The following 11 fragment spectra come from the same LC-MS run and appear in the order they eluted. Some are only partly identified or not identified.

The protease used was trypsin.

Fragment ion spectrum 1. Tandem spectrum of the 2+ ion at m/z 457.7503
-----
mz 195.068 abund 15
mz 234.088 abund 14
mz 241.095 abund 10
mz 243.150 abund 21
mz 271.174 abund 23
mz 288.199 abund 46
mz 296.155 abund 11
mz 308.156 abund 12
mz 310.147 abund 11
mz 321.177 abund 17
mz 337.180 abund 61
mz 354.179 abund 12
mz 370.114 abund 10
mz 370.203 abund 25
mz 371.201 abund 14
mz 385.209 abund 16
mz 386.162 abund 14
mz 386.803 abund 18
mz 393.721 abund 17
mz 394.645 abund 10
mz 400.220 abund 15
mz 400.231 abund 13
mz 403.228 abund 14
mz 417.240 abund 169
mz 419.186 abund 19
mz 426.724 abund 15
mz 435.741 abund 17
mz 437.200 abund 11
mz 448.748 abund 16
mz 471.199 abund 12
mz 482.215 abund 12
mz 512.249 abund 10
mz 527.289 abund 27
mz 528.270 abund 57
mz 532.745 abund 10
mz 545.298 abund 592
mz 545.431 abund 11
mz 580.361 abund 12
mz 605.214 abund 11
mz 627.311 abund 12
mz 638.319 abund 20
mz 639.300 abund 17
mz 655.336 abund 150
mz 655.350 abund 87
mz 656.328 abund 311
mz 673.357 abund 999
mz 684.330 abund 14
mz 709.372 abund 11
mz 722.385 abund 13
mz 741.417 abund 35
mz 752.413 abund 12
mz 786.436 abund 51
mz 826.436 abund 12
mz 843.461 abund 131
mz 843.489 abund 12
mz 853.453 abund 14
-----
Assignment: AGIQQEIR
ID confidence: 95%
Also possible: n/a
Mods: none | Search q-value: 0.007
Annotated peaks:
271.174,y2-NH3
288.199,y2
337.180,y5 2+
370.203,b4
385.209,y6-NH3 2+
386.162,internal QQE
393.721,y6 2+
400.220,y3-NH3
417.240,y3
448.748,prec-H2O 2+
527.289,y4-H2O
528.270,y4-NH3
545.298,y4
627.311,b6
655.350,y5-H2O
656.328,y5-NH3
673.357,y5
722.385,b7-H2O
786.436,y6
826.436,y7-NH3
843.461,y7

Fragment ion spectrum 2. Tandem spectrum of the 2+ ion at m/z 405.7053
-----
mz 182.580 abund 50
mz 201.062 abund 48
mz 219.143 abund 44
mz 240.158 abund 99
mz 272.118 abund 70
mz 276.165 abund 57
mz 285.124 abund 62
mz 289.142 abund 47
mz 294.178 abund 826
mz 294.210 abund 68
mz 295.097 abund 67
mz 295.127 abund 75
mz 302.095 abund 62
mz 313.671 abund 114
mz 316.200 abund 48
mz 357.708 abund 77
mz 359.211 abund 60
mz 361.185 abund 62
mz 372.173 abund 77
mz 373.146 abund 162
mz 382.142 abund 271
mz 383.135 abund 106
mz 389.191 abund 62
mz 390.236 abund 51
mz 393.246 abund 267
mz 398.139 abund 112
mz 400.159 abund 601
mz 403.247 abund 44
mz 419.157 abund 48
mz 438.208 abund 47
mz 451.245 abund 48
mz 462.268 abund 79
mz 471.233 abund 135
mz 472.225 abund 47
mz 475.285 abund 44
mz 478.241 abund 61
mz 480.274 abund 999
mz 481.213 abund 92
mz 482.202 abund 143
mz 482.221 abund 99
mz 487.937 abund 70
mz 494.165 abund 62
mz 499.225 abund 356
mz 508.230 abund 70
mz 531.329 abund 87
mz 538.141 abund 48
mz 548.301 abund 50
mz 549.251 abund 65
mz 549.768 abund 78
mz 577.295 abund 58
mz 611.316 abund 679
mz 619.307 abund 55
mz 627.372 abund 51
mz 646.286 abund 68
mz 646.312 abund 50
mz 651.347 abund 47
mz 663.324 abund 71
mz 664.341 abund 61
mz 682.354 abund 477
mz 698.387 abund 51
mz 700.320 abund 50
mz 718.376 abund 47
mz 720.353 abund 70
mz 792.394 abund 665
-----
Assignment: QAMSVFK
ID confidence: 90%
Also possible: n/a
Mods: none | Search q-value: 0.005
Annotated peaks:
294.178,y2
393.246,y3
400.159,b4-H2O
462.268,y4-H2O
480.274,y4
499.225,b5-H2O
611.316,y5
664.341,y6-H2O
682.354,y6

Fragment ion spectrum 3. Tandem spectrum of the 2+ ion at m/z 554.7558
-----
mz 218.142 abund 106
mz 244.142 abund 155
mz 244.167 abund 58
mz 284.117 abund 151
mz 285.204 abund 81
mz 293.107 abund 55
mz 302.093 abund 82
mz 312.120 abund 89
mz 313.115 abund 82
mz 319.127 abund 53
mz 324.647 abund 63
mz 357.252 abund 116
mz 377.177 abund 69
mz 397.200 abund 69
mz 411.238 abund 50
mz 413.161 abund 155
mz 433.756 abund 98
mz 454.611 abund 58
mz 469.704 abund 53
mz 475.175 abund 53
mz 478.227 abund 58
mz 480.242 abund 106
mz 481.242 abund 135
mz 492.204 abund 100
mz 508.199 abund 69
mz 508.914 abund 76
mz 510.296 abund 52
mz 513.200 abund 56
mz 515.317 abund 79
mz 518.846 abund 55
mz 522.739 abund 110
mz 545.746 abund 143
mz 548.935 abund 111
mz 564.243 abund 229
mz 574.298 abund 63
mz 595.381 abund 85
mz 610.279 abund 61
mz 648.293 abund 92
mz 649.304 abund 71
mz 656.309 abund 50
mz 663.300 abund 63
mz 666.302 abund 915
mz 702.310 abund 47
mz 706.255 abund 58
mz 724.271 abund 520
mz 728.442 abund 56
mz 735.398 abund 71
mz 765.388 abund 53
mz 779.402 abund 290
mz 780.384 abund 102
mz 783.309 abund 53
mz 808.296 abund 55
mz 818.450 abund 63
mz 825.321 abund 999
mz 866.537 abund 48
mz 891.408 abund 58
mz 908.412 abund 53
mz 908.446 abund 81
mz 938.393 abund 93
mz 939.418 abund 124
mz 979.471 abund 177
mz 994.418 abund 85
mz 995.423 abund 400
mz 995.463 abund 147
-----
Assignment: IGITC[Carbamidomethyl]EEMR
ID confidence: 90%
Also possible: n/a
Mods: carbamidomethylation on C5 | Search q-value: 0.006
Annotated peaks:
413.161,y6 2+
469.704,y7 2+
545.746,prec-H2O 2+
564.243,y4
656.309,b6-H2O
706.255,y5-H2O
724.271,y5
808.296,y6-NH3
825.321,y6
938.393,y7
995.423,y8

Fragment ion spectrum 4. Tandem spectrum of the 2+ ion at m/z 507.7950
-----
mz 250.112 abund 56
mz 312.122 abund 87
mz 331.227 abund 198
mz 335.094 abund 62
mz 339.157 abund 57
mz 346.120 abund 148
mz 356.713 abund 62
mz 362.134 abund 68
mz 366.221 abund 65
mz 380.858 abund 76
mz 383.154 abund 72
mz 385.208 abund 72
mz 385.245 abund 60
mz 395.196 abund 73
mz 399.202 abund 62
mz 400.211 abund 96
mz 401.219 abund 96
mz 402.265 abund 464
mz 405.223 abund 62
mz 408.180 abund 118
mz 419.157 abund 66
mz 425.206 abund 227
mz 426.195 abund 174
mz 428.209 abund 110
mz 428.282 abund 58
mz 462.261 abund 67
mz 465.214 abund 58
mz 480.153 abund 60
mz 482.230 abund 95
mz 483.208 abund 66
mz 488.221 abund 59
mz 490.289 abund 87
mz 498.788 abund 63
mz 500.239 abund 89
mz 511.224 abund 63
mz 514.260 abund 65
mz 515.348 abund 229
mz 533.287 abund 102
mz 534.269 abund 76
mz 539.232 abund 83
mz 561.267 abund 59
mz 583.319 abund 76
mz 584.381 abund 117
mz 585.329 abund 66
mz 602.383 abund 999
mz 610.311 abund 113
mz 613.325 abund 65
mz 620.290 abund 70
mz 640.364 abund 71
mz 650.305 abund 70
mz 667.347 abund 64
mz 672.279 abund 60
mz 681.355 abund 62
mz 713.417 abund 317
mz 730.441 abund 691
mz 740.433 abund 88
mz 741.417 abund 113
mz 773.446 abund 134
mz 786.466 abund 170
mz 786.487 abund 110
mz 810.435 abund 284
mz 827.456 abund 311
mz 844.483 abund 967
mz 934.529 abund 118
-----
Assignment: GLNQSIALAK
ID confidence: 95%
Also possible: n/a
Mods: none | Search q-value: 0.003
Annotated peaks:
331.227,y3
356.713,y7-H2O 2+
385.245,y4-NH3
395.196,b4-H2O
402.265,y4
482.230,b5-H2O
483.208,b5-NH3
498.788,prec-H2O 2+
500.239,b5
515.348,y5
584.381,y6-H2O
585.329,a6
602.383,y6
613.325,b6
713.417,y7-NH3
730.441,y7
827.456,y8-NH3
844.483,y8

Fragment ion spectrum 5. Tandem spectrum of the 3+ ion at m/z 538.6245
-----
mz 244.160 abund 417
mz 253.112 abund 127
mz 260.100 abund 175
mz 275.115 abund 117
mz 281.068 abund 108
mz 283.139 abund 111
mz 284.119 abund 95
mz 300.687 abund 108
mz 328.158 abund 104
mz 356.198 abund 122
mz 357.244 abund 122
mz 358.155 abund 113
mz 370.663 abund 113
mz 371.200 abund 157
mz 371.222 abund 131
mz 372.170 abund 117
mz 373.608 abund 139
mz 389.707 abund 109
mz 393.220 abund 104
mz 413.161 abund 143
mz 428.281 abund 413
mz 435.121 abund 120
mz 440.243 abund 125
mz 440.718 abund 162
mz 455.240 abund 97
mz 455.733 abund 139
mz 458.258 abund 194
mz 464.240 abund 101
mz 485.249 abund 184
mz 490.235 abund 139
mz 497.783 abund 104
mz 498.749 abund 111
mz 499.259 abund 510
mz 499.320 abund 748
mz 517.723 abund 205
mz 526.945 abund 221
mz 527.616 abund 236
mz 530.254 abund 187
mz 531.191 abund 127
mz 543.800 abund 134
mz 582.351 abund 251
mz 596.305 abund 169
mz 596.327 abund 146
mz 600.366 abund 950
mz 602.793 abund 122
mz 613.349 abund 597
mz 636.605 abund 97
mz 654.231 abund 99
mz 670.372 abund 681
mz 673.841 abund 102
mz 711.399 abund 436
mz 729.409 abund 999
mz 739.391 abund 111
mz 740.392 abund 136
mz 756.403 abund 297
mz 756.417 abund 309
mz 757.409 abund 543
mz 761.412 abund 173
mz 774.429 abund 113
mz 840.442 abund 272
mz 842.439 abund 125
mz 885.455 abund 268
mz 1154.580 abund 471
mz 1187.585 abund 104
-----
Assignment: unidentified

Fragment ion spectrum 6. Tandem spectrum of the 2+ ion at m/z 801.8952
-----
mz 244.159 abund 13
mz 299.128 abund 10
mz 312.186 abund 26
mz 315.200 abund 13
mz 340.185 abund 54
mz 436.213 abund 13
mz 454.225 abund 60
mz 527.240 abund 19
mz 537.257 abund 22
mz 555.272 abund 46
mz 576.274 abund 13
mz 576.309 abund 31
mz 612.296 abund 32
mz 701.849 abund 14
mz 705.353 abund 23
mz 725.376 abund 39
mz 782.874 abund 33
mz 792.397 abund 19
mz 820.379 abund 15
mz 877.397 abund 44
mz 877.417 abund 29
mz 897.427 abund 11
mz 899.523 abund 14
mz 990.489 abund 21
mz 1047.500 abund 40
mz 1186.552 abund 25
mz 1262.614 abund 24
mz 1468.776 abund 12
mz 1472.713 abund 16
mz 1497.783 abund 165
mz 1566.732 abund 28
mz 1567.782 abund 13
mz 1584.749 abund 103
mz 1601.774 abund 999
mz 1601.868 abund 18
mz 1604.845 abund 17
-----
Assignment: unknown

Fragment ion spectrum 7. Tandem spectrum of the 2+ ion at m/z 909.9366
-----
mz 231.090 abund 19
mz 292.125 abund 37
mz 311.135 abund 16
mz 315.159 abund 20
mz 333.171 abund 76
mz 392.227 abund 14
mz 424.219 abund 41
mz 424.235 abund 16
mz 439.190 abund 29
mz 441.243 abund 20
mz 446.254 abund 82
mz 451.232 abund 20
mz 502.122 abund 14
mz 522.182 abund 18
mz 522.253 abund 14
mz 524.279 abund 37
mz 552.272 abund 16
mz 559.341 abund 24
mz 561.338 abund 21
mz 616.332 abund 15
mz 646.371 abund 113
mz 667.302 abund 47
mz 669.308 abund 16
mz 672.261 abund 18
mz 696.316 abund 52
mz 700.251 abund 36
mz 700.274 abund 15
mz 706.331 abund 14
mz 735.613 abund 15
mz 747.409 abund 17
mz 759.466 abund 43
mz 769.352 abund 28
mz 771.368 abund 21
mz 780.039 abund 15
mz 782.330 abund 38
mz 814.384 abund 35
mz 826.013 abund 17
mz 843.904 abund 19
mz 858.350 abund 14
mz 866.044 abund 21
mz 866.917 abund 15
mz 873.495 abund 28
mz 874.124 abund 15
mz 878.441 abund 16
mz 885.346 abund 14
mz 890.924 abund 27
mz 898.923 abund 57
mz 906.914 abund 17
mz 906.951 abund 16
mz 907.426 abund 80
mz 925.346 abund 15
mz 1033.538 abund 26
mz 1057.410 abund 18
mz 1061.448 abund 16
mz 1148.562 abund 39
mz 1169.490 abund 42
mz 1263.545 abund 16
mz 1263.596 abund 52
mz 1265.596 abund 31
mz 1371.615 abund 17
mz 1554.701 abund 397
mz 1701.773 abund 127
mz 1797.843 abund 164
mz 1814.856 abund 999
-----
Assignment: unknown

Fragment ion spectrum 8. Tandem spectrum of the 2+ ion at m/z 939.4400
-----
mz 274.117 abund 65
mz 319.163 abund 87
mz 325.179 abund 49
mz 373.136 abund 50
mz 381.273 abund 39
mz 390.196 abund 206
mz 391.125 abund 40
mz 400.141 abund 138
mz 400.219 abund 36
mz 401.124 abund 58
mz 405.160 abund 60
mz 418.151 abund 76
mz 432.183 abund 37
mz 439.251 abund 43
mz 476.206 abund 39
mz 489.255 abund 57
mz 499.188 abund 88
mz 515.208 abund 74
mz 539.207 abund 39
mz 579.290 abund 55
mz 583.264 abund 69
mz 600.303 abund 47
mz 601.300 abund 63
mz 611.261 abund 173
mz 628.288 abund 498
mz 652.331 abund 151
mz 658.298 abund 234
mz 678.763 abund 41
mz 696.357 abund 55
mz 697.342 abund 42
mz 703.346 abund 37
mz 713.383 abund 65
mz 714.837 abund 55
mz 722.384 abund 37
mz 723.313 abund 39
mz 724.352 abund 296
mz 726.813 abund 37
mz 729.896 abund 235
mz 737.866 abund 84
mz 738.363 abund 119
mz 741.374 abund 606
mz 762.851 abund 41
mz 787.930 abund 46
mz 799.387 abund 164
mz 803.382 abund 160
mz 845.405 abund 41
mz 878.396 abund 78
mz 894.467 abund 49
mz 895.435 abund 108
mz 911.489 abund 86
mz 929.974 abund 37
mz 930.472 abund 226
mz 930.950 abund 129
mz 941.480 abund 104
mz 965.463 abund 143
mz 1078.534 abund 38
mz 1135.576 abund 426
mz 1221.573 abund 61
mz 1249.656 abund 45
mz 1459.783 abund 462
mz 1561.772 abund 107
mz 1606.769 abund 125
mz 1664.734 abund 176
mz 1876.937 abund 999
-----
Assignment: not identified

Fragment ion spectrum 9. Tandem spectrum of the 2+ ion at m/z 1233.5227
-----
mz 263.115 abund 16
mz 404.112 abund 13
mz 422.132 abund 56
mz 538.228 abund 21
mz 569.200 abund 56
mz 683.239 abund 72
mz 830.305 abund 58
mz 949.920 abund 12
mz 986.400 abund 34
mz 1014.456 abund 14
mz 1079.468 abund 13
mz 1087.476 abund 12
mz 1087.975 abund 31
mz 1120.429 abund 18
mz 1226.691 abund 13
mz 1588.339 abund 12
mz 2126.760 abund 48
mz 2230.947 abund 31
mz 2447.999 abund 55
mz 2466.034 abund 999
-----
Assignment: unidentified

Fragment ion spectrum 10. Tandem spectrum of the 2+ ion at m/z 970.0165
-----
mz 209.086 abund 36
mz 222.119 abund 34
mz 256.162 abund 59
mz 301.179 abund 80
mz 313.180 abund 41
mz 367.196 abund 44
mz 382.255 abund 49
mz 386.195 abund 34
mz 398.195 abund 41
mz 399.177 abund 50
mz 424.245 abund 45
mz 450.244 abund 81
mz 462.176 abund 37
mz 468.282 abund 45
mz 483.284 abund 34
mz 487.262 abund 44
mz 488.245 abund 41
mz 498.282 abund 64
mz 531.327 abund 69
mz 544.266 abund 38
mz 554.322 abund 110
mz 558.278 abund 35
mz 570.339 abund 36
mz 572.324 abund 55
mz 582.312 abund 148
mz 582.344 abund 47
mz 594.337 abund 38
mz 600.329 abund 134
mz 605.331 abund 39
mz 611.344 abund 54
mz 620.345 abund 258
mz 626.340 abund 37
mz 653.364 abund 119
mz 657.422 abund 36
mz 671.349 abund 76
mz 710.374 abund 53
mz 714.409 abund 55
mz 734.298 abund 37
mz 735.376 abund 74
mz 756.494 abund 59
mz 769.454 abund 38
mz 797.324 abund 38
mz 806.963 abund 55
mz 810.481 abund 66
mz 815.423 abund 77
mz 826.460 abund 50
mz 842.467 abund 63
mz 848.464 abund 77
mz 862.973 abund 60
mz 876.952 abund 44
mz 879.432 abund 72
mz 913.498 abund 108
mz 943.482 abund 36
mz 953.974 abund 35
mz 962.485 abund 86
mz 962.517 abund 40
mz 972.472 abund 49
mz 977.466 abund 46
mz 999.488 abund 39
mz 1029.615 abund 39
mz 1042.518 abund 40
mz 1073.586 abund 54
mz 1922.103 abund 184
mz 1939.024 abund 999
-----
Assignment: ASGIGTIAGSYILDGIFQR
ID confidence: 90%
Also possible: n/a
Mods: none | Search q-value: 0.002
Annotated peaks:
450.244,y3
600.329,b7
620.345,y5
653.364,b8-H2O
710.374,b9-H2O
735.376,y6
815.423,b10
848.464,y7
1939.024,prec

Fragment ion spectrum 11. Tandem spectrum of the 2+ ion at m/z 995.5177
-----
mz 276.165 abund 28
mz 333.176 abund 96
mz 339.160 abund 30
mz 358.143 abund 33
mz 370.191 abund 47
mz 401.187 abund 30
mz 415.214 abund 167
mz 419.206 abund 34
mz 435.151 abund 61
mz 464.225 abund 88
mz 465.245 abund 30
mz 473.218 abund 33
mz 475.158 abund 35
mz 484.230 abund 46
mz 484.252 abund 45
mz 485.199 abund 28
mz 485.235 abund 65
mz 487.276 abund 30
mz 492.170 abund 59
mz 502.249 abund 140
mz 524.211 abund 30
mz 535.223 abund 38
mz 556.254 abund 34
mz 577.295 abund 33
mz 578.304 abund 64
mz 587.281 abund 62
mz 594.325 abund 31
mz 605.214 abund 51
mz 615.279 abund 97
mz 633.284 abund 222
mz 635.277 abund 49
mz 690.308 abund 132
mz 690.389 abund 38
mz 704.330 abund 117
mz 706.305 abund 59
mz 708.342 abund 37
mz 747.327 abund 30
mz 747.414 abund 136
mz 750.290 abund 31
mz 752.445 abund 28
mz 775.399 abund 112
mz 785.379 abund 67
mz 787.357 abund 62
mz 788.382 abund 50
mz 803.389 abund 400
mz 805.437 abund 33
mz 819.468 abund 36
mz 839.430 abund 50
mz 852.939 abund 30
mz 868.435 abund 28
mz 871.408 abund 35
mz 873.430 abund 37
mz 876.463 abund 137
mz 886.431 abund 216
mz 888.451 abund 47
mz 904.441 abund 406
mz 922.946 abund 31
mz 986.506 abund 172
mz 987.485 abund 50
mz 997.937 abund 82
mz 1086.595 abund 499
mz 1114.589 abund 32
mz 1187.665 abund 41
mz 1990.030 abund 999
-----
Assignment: not identified